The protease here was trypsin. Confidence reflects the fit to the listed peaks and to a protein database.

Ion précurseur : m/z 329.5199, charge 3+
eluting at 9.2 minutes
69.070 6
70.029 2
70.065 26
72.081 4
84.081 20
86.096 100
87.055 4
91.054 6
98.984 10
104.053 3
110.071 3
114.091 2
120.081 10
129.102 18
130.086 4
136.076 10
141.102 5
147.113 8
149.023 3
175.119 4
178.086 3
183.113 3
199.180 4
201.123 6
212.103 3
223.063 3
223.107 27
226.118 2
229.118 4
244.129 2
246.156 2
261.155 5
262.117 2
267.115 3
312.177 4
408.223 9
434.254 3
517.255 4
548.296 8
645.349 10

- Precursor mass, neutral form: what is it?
  985.538 Da, which is the difference m/z − 1.00728 multiplied by 3.

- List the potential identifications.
  ILDPNMRK
Confidence: high, 98%

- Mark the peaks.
  86.096 imm(L/I), 70.065 imm(P), 84.081 imm(K-17), 129.102 y1-18, 645.349 y5, 548.296 y4, 147.113 y1, 201.123 int(LD-28), 87.055 imm(N), 199.180 a2, 130.086 y1-17, 229.118 int(LD), 434.254 y3, 104.053 imm(M), 212.103 int(PN)

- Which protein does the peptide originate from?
  Large ribosomal subunit assembly factor BipA (bipA, O25225, Helicobacter pylori), residues 588 to 595.

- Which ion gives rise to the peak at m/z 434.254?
  You are looking at y3 at m/z 434.254, which corresponds to the last 3 residues (MRK), charge 1+.

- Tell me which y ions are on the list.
  y1, y3, y4 and y5.

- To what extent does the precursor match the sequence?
  0.0 ppm, based on a calculated m/z of 329.5199.